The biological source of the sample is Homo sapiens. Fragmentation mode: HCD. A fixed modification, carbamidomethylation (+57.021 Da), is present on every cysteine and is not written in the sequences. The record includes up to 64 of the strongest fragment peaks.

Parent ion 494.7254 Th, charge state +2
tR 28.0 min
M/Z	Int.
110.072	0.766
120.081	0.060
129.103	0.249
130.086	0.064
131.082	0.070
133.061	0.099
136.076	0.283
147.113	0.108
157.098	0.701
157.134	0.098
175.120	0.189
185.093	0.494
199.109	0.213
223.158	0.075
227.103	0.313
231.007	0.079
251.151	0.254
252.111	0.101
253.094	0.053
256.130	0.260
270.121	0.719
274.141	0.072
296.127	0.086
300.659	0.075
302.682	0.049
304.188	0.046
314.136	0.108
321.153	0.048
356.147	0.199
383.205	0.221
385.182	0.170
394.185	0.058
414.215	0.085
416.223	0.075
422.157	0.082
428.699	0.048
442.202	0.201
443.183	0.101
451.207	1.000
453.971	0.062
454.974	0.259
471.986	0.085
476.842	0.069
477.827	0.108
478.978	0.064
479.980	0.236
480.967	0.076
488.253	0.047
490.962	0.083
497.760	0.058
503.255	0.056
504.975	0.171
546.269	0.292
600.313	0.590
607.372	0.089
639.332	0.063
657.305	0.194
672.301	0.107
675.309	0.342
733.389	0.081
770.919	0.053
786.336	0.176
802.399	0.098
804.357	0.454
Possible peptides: {"SPEEYLHN": "99%"}
Formula: C43H61N11O16
Theoretical neutral mass: 987.4298 Da
Precursor error: +6.5 ppm
Intensity explained: 63%
Protein's organism: Homo sapiens
Observed mass: 987.436 Da
Stretches of unproven order: none
Assigned peaks: 133.061 -> y1; 270.121 -> y2; 383.205 -> y3; 546.269 -> y4; 675.309 -> y5; 804.357 -> y6; 451.207 -> y7²⁺; 185.093 -> b2; 314.136 -> b3; 443.183 -> b4; 428.699 -> b7²⁺; 252.111 -> y2-H2O; 253.094 -> y2-NH3; 657.305 -> y5-H2O; 442.202 -> y7-H2O²⁺; 296.127 -> b3-H2O; 157.098 -> a2; 199.109 -> internal PE-CO; 223.158 -> internal LH-CO; 227.103 -> internal PE; 251.151 -> internal LH; 356.147 -> internal PEE; 414.215 -> internal YLH; 422.157 -> internal EEY; 110.072 -> immonium H; 136.076 -> immonium Y